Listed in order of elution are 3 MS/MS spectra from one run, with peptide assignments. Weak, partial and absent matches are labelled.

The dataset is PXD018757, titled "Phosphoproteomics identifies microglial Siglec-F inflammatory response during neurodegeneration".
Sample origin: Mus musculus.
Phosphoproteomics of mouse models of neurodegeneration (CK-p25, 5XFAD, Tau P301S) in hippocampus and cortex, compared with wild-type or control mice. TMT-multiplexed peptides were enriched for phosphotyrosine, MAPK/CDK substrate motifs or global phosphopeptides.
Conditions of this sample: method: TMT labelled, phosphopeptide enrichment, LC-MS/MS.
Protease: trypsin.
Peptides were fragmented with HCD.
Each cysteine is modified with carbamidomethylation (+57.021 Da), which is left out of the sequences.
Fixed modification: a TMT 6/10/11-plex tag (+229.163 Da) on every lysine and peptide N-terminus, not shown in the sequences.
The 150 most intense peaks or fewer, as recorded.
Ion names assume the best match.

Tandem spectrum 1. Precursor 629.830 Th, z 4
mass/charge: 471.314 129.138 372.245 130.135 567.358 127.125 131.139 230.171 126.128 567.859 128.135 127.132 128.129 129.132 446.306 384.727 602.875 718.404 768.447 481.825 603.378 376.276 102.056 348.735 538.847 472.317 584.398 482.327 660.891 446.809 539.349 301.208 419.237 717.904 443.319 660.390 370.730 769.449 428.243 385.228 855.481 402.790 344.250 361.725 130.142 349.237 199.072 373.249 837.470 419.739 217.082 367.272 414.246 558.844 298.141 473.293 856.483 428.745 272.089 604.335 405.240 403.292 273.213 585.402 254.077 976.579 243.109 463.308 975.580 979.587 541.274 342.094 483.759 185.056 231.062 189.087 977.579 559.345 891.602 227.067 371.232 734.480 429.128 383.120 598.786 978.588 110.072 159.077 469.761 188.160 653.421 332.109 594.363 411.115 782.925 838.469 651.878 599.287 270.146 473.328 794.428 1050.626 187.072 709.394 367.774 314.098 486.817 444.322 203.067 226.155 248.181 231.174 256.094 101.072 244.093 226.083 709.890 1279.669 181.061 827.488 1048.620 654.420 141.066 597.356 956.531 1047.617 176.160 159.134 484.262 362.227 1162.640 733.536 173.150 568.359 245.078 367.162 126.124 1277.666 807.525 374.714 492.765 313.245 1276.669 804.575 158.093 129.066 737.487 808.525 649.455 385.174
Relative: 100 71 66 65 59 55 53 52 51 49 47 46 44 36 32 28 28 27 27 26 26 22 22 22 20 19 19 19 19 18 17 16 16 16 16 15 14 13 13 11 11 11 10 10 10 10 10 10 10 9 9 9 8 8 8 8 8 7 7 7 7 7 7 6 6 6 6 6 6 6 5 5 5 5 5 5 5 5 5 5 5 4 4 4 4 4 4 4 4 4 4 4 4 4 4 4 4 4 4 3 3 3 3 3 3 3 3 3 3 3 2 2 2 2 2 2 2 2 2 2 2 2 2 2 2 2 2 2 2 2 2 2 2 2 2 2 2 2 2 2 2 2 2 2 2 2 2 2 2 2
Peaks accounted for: y1 376.276; y2 733.536; y2 2+ 367.272; y3 804.575; y3 2+ 402.790; y4 891.602; y4 2+ 446.306; y5 2+ 481.825; y6 2+ 538.847; y7 2+ 567.358; y8 2+ 602.875; y9 2+ 660.390; y10 2+ 717.904; b1 301.208; b2 372.245; b3 471.314; b4 584.398; y7-NH3 2+ 558.844; y8-NH3 2+ 594.363; y9-NH3 2+ 651.878; y10-NH3 2+ 709.394; b5-H3PO4 653.421; b6-H3PO4 768.447; b7-H3PO4 855.481; a1 273.213; a2 344.250; a3 443.319; internal AG-CO 101.072; internal AG 129.066; internal AS-H2O 141.066; internal AS 159.077; internal DS-H2O 185.056; internal DA 187.072; internal SE-CO 189.087; internal SE-H2O 199.072; internal DS 203.067; internal SE 217.082; internal ED-H2O 227.067; internal DD 231.062; internal AGN 243.109; internal DAG 244.093; internal ED 245.078; internal DSE-H2O 314.098; internal DSE 332.109; Imm-E 102.056; cleaved tag 230.171; reporter 126.124; reporter 126.128; reporter 127.125; reporter 127.132; reporter 128.129; reporter 128.135; reporter 129.132; reporter 129.138; reporter 130.135; reporter 130.142; reporter 131.139; cleaved tag iso1 231.174; y2 2+ iso1 367.774; b2 iso1 373.249; y3 2+ iso1 403.292; a3 iso1 444.322; y4 2+ iso1 446.809; b3 iso1 472.317; y5 2+ iso1 482.327; y6 2+ iso1 539.349; y7-NH3 2+ iso1 559.345; y7 2+ iso1 567.859; y7 2+ iso2 568.359; b4 iso1 585.402; y8 2+ iso1 603.378; b5-H3PO4 iso1 654.420; y9 2+ iso1 660.891; y10-NH3 2+ iso1 709.890; y10 2+ iso1 718.404; b6-H3PO4 iso1 769.449; b7-H3PO4 iso1 856.483
Hits:
  AAVLS(ph)DSEDDAGNASAKK [95%]
  AAVLSDS(ph)EDDAGNASAKK [5%]
The peaks do not settle the modification site.
PTMs: phosphorylation on S5 | Neutral mass: 2515.291 Da

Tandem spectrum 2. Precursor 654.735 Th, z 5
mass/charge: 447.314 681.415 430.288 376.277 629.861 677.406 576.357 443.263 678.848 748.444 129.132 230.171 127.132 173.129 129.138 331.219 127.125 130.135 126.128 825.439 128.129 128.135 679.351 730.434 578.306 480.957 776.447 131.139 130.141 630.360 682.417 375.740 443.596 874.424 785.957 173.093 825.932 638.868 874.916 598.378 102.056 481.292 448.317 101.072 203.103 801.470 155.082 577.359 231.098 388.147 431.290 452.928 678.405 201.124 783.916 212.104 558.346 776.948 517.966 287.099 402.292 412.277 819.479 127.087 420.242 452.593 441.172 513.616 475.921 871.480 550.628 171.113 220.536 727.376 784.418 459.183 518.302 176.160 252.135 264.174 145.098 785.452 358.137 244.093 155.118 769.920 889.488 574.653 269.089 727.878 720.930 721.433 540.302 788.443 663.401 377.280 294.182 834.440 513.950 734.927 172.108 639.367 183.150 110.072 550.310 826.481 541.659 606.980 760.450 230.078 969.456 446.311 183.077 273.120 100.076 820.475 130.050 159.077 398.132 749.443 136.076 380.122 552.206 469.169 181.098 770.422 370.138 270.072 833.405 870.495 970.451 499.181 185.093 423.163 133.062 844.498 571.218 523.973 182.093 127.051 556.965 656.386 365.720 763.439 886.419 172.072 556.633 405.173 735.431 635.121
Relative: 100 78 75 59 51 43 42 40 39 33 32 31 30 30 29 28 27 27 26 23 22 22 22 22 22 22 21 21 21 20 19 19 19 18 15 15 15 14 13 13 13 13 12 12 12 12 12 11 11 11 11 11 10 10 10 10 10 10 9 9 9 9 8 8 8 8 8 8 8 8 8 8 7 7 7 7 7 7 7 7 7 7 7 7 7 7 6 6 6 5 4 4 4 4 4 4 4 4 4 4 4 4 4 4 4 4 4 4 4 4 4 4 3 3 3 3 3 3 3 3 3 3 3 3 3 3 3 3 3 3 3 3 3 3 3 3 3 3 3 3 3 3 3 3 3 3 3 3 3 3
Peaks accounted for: y1 376.277; y2 447.314; y3 576.357; y4 677.406; y5 748.444; y6 819.479; b1 331.219; b2 430.288; b4 598.378; y3-H2O 558.346; y5-H2O 730.434; y5-H2O 2+ 365.720; y6-H2O 801.470; b2-H2O 412.277; b5-H3PO4 681.415; b11-H3PO4 2+ 678.848; b12-H3PO4 2+ 727.376; b13-H3PO4 2+ 783.916; b14-H3PO4 2+ 834.440; b14-H2O 2+ 874.424; a2 402.292; internal AT-CO 145.098; internal AT-H2O 155.082; internal TG 159.077; internal VA 171.113; internal GN 172.072; internal AT 173.093; internal TV-CO 173.129; internal TV 201.124; internal TE-CO 203.103; internal ND 230.078; internal TE 231.098; internal DQ 244.093; internal TGN 273.120; internal GND 287.099; internal NDQ 358.137; internal TGND 388.147; Imm-Q 101.072; Imm-E 102.056; cleaved tag 230.171; reporter 126.128; reporter 127.125; reporter 127.132; reporter 128.129; reporter 128.135; reporter 129.132; reporter 129.138; reporter 130.135; reporter 130.141; reporter 131.139; y1 iso1 377.280; b2 iso1 431.290; y2 iso1 448.317; y3 iso1 577.359; y4 iso1 678.405; b11-H3PO4 2+ iso1 679.351; b5-H3PO4 iso1 682.417; b12-H3PO4 2+ iso1 727.878; y5 iso1 749.443; b13-H3PO4 2+ iso1 784.418; y6 iso1 820.475
Hits:
  TVPAT(ph)PPRTGS(ph)PLTVATGNDQAATEAK [90%]
  TVPAT(ph)PPRT(ph)GSPLTVATGNDQAATEAK [5%]
The peaks do not settle the modification site.
PTMs: phosphorylation on T5 and phosphorylation on S11 | Neutral mass: 3268.639 Da

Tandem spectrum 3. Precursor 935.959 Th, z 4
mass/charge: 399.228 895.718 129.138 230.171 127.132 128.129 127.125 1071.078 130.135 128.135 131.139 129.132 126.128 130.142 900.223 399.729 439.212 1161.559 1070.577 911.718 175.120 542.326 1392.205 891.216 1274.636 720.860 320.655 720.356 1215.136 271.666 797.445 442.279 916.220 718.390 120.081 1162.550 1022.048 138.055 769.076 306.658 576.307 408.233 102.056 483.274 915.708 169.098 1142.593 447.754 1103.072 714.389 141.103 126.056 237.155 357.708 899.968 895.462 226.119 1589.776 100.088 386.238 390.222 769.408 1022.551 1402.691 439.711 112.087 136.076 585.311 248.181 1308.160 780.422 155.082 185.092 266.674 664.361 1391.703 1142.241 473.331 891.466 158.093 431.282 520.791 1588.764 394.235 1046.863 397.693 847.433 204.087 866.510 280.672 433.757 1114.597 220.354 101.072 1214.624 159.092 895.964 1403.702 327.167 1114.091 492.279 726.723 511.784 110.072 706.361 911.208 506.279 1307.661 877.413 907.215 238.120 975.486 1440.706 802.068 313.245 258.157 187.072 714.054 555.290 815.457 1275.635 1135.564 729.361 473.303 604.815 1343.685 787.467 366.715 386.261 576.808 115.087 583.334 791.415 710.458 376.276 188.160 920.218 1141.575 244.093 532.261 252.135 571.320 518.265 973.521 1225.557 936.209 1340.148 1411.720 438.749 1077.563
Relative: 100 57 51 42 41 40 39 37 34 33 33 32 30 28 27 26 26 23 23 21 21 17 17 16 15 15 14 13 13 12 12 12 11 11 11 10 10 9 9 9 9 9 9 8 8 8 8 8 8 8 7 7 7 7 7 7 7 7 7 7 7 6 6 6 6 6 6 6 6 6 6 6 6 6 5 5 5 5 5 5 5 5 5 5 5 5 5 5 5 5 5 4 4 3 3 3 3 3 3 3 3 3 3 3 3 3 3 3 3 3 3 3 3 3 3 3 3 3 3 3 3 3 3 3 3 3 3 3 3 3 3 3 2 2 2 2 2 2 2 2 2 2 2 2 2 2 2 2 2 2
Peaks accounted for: y1 175.120; y4 506.279; y10 1225.557; b2 473.303; b2 2+ 237.155; b3 2+ 320.655; b5 2+ 397.693; b8 2+ 532.261; y1-NH3 158.093; y2-CH4SO 258.157; y4-CH4SO 442.279; y5-CH4SO 571.320; y6-CH4SO 718.390; y7-CH4SO 847.433; y8-CH4SO 975.486; y10-CH4SO 1161.559; y11-CH4SO 1274.636; b3-H3PO4 542.326; b3-H3PO4 2+ 271.666; b6-H3PO4 797.445; b6-H2O 877.413; b6-H3PO4 2+ 399.228; b6-H2O 2+ 439.212; b7-H3PO4 2+ 447.754; b8-H3PO4 2+ 483.274; b9-H3PO4 2+ 511.784; b10-H3PO4 2+ 576.307; b11-H3PO4 2+ 604.815; b14-H3PO4 2+ 720.356; internal PAG 226.119; internal GEG 244.093; internal GTPA 327.167; internal PPKWQ 866.510; Imm-Q 101.072; Imm-E 102.056; Imm-R-NH3 112.087; Imm-F 120.081; Imm-W 159.092; cleaved tag 230.171; reporter 126.128; reporter 127.125; reporter 127.132; reporter 128.129; reporter 128.135; reporter 129.132; reporter 129.138; reporter 130.135; reporter 130.142; reporter 131.139; b6-H3PO4 2+ iso1 399.729; b6-H2O 2+ iso1 439.711; b10-H3PO4 2+ iso1 576.808; b14-H3PO4 2+ iso1 720.860; y11-CH4SO iso1 1275.635
Hits:
  SRS(ph)PGTPAGEGSGSPPKWQIGEQEFEALM(ox)R [75%]
  S(ph)RSPGTPAGEGSGSPPKWQIGEQEFEALM(ox)R [10%]
The peaks do not settle the modification site.
Neutral mass: 3739.807 Da